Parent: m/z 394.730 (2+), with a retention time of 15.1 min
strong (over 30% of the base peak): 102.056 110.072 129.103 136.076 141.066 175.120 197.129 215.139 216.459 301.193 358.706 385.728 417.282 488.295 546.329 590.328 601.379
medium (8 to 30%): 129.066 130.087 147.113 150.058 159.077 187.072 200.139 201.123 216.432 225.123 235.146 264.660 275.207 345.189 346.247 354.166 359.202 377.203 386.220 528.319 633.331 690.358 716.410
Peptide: ELEAAKK [99%]
Molecular formula: C34H61N9O12
Calculated mass: 787.4440 Da
Cleavages seen: 5 of 6
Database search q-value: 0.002
Order taken from the database: E1-L2
Ions assigned: {"y1-18": 129.103, "parent-18(2+)": 385.728, "a2": 215.139, "y5": 546.329, "y4": 417.282, "a1": 102.056, "y5-18(2+)": 264.660, "y5-18": 528.319, "y1": 147.113, "b2-18": 225.123, "y1-17": 130.087, "b3-18": 354.166, "y2": 275.207, "y3": 346.247, "parent-17(2+)": 386.220}

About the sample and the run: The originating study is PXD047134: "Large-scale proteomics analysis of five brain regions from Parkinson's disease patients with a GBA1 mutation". Sample source (organism): Homo sapiens. Non-targeted proteomics of post-mortem brain tissue from Parkinson's disease patients with a GBA1 mutation, idiopathic Parkinson's disease patients and matched controls. The study asks how protein levels and pathways differ between these groups across five brain regions. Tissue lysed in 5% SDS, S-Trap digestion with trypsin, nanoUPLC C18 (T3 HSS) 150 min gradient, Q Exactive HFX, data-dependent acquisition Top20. Proteins were subjected to digestion with trypsin. Fragmentation used: HCD.